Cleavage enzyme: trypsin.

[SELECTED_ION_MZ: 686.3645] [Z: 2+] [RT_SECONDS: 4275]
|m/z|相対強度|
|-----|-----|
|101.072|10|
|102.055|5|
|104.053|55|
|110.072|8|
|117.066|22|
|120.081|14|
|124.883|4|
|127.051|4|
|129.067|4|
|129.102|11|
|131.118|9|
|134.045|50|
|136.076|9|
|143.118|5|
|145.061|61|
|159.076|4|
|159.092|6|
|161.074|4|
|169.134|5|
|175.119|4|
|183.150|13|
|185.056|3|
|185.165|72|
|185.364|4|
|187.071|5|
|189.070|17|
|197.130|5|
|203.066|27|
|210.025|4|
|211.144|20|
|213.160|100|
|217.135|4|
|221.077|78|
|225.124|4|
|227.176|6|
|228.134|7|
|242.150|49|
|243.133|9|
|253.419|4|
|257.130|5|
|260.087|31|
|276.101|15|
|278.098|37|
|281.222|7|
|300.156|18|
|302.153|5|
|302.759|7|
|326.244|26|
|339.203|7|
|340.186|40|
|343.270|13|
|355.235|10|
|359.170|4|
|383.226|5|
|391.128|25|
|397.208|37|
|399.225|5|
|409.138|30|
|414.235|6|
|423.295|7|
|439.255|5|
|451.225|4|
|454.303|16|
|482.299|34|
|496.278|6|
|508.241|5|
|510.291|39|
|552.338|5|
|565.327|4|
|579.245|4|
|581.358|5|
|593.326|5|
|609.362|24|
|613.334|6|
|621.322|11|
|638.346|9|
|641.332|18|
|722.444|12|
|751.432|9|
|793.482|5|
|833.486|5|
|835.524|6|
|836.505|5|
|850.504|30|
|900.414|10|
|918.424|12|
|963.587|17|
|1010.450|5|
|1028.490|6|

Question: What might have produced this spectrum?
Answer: VILQPLEGIMGSD, probability 99%

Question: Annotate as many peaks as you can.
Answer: b2 213.160, y2 221.077, a2 185.165, internal GS 145.061, Imm-M 104.053, y1 134.045, internal LQ 242.150, internal PLE 340.186, internal PLEGI 510.291, y3 278.098, internal PLEG 397.208, y3-H2O 260.087, y4 409.138, b8 850.504, y2-H2O 203.066, b3 326.244, y4-H2O 391.128, internal GS-CO 117.066, internal PL 211.144, internal LEG 300.156, internal PLEGIM 641.332, internal MG 189.070, b9 963.587, b4 454.303, internal MGS 276.101, internal PL-CO 183.150, y9 918.424, y9-H2O 900.414, internal ILQ 355.235, Imm-Q 101.072, internal LE 243.133, internal LQP 339.203, internal IL 227.176, Imm-E 102.055, b7 793.482, internal GIM 302.153, internal EG 187.071, y6 579.245, internal LE-H2O 225.124, internal GS-H2O 127.051, internal EG-CO 159.076, internal MG-CO 161.074

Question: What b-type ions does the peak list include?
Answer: b2, b3, b4, b7, b8 and b9.

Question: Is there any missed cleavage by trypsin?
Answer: Missed sites: 0.